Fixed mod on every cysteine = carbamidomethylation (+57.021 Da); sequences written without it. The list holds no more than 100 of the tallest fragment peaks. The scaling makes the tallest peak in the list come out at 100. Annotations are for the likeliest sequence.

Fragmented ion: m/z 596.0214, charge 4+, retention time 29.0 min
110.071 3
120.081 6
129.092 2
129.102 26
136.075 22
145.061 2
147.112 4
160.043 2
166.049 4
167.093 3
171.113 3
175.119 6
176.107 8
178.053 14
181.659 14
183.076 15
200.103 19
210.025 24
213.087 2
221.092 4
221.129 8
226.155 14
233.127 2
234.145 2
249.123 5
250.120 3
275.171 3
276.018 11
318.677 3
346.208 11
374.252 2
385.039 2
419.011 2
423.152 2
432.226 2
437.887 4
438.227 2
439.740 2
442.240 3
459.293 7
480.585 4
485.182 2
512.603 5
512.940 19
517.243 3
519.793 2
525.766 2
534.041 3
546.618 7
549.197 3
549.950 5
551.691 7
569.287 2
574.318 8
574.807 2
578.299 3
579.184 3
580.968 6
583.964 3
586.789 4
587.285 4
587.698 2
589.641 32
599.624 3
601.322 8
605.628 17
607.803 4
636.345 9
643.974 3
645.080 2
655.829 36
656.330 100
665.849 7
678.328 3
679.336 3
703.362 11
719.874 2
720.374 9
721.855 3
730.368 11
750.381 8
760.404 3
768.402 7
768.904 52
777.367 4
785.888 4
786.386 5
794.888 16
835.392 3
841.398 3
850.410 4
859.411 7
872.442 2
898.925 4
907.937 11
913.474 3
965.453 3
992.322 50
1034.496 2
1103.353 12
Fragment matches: 110.071 imm(H) | 129.102 y1-H2O | 136.075 imm(Y) | 145.061 b2 | 147.112 y1 | 234.145 y2 | 442.240 y4 | 519.793 y9++ | 549.197 b6-H2O | 601.322 y10++ | 605.628 y15+++ | 643.974 y16+++ | 665.849 y11++ | 721.855 y12-NH3++ | 730.368 y12++ | 785.888 y13-H2O++ | 786.386 y13-H2O++ isotope | 794.888 y13++ | 850.410 y14-H2O++ | 859.411 y14++ | 898.925 y15-H2O++ | 907.937 y15++ | 965.453 y16++
Likeliest peptide: GSYGSDPEEEEYRQQLAAHSK (0.99)
Molecular formula: C100H149N29O39
Calculated monoisotopic mass: 2380.0567 Da
Precursor error: -0.1 ppm
Share of listed intensity explained: 20%
Species: Mus musculus
Order not shown by the fragments: G1-S2, Y3-S5, R13-A17, A18-H19

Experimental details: Biological source: Mus musculus. Sample conditions: material: keratinocytes; genotype: Cre-inducible TurboID-MAP3K1 transgenic. The digestion used trypsin. Acquisition details: instrument Orbitrap Eclipse, fragmentation HCD.